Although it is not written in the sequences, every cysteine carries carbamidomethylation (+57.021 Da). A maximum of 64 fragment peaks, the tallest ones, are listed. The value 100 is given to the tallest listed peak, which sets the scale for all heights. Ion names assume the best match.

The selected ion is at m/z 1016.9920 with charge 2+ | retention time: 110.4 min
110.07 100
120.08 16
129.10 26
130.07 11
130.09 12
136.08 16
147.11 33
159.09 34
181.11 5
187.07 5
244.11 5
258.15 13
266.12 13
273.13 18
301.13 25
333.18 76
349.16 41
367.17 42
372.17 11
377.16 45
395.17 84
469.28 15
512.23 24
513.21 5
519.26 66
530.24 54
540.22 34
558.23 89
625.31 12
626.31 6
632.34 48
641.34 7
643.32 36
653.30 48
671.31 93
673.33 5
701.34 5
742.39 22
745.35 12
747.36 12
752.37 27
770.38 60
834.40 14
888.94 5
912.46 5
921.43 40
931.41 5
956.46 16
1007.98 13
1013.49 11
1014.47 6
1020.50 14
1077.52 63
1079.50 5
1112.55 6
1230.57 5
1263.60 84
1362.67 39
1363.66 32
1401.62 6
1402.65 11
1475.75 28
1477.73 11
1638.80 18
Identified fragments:
147.11 y1 +K
333.18 y3 +GE
519.26 y4 +W
632.34 y5 +L
747.36 y6 +D
834.40 y7 +S
921.43 y8 +S
1020.50 y9 +V
1077.52 y10 +G
1263.60 y11 +W
1362.67 y12 +V
1475.75 y13 +L
1638.80 y14 +Y
187.07 b2 +EG
395.17 b4 +AH
558.23 b5 +Y
671.31 b6 +L
770.38 b7 +V
956.46 b8 +W
1013.49 b9 +G
1112.55 b10 +V
1401.62 b13 +SSD
701.34 b13 2+
129.10 y1-H2O
130.09 y1-NH3
258.15 y2-H2O
673.33 y12-NH3 2+
377.16 b4-H2O
540.22 b5-H2O
653.30 b6-H2O
752.37 b7-H2O
367.17 a4
530.24 a5
643.32 a6
742.39 a7
1007.98 p-H2O 2+
244.11 internal WG
266.12 internal GAH
273.13 internal HY-CO
301.13 internal HY
372.17 internal AHY
110.07 immonium H
136.08 immonium Y
159.09 immonium W
Candidate: EGAHYLVWGVSSDLWGEK [confident, 99%]
Modified residues: none
Precursor error: +0.2 ppm
Matched intensity: 86%
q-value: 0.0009
Protein match: Complement C3 (C3, Q2UVX4)

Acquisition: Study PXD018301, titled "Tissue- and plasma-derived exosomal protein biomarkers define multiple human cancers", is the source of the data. Species listed for the study: Homo sapiens and Mus musculus. Sample details: material: exosomes from cell culture supernatant; extract: sequential ultracentrifugation, tryptic digest. The sample was digested using trypsin. Fragmentation by HCD.